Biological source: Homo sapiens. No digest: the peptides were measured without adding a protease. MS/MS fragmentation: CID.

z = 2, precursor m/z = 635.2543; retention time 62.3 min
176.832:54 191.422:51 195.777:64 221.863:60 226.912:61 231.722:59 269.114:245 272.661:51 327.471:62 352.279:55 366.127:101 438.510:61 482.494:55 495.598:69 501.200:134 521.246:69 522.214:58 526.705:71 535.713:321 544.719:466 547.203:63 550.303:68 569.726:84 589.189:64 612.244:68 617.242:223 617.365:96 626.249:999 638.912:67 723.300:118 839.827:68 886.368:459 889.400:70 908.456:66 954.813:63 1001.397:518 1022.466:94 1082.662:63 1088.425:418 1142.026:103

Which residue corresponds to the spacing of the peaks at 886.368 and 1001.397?
gap=115.029; residue=aspartate (D); residue mass=115.027

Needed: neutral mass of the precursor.
It is 1268.494 Da, since (m/z − 1.00728) × 2 gives that value.

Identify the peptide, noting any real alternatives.
GGSYRDSYDSY
Confidence in the match: confident, 99%
Competing matches: none

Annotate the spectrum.
269.114	y2
366.127	y3-18
501.200	b9^2+
521.246	b5
535.713	b10-18^2+
544.719	b10^2+
547.203	y4
569.726	y9-17^2+
626.249	precursor-18^2+
723.300	b7
886.368	b8
1001.397	b9
1088.425	b10